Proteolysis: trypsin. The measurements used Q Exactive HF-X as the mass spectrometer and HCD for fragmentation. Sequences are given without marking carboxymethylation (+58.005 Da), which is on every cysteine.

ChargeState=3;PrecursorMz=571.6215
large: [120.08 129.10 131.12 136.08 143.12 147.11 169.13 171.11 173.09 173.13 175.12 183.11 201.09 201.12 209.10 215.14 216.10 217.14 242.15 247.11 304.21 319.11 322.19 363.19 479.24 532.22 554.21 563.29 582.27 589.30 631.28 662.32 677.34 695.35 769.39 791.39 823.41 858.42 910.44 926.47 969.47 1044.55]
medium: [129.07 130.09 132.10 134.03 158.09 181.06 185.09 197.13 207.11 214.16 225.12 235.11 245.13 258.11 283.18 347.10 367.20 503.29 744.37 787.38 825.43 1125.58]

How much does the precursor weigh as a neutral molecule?
1711.843 Da [(m/z − 1.00728) × 3].

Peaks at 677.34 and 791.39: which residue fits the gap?
Gap: 114.05 | Match: asparagine (N) | Residue mass: 114.04

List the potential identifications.
AHLMEIQVNGGTVSEK, probability 0.90

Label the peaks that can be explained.
| m/z | ion |
|---|---|
| 129.10 | y1-H2O |
| 130.09 | y1-NH3 |
| 147.11 | y1 |
| 173.09 | y3-H2O 2+ |
| 209.10 | b2 |
| 216.10 | int GGT |
| 322.19 | b3 |
| 363.19 | y3 |
| 582.27 | b5 |
| 677.34 | y7 |
| 695.35 | b6 |
| 744.37 | y14-NH3 2+ |
| 791.39 | y8 |
| 823.41 | b7 |

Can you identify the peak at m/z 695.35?
It is b6 at m/z 695.35: the first 6 residues (AHLMEI), charge 1+.

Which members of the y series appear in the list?
y1, y3, y7 and y8.

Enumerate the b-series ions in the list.
b2, b3, b5, b6 and b7.